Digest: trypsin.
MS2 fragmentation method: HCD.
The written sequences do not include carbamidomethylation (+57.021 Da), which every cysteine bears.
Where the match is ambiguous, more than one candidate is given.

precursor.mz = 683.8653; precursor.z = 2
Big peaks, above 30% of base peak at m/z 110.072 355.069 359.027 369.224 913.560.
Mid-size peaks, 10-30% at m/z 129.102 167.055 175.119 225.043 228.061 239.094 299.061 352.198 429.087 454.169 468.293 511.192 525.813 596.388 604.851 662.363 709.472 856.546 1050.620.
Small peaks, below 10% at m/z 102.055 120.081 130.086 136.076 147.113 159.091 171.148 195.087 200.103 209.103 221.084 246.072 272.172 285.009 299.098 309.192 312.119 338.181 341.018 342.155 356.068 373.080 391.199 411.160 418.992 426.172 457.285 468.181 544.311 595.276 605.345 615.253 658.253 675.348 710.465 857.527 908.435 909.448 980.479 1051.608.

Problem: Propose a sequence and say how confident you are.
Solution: (carb)-DSAHGFLKVPPR, probability 0.99

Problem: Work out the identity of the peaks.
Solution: imm H 110.072 | imm F 120.081 | y(1) 175.119 | HG internal 195.087 | AH internal 209.103 | b(2)-18 228.061 | b(2) 246.072 | y(2) 272.172 | b(3)-18 299.098 | HGF internal 342.155 | y(3)-17 352.198 | y(3) 369.224 | a(4) 426.172 | b(4) 454.169 | y(8)^2 457.285 | y(4) 468.293 | b(5) 511.192 | y(9)^2 525.813 | y(5) 596.388 | y(11)^2 604.851 | b(6) 658.253 | precursor-17^2 675.348 | y(6) 709.472 | y(7) 856.546 | y(8) 913.560 | y(9) 1050.620

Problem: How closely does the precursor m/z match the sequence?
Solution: The calculated m/z comes out at 683.8649, for an error of +0.5 ppm.

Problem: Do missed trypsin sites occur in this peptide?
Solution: Yes, 1; the enzyme did not cut after K8.

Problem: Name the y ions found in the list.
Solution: y1, y2, y3, y4, y5, y6, y7, y8, y9 and y11.

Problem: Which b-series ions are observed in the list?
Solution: b2, b4, b5 and b6.